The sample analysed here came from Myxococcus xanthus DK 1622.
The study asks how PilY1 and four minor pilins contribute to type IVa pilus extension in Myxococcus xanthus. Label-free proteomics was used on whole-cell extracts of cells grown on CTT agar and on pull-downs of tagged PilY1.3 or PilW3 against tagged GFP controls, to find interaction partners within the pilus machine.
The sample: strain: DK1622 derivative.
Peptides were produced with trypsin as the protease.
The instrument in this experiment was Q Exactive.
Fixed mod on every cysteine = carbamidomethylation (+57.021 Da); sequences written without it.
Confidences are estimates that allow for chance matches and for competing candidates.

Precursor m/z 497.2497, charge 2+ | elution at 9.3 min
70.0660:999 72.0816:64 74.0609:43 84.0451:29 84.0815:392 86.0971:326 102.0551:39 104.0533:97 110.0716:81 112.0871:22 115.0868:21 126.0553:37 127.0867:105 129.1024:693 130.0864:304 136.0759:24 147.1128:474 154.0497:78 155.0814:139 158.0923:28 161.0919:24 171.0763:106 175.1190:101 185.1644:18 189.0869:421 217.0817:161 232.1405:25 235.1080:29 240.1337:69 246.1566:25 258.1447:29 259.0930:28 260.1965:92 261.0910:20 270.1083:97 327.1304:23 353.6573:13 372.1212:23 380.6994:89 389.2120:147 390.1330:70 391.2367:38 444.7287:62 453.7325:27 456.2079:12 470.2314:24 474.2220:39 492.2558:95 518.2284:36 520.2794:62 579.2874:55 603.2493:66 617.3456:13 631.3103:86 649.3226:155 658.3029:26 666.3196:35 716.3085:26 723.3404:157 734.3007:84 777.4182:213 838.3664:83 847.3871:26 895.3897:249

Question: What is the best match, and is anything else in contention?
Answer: SEKEEMIK
Certainty: almost certain, 99%
Next best: none

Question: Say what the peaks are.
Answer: 129.1024 y1-H2O+, 147.1128 y1+, 189.0869 a2+, 84.0815 Imm-K-NH3, 86.0971 Imm-L/I, 130.0864 y1-NH3+, 777.4182 y6+, 217.0817 b2+, 649.3226 y5+, 389.2120 y6++, 104.0533 Imm-M, 260.1965 y2+, 380.6994 y6-NH3++, 631.3103 y5-H2O+, 734.3007 b6+, 390.1330 internal EEM, 240.1337 internal EK-H2O, 444.7287 y7-H2O++, 520.2794 y4+, 474.2220 b4+, 102.0551 Imm-E, 391.2367 y3+, 518.2284 internal KEEM, 84.0451 Imm-E-H2O, 258.1447 internal EK, 259.0930 internal EE, 453.7325 y7++, 847.3871 b7+, 372.1212 internal EEM-H2O, 261.0910 internal EM, 456.2079 b4-H2O+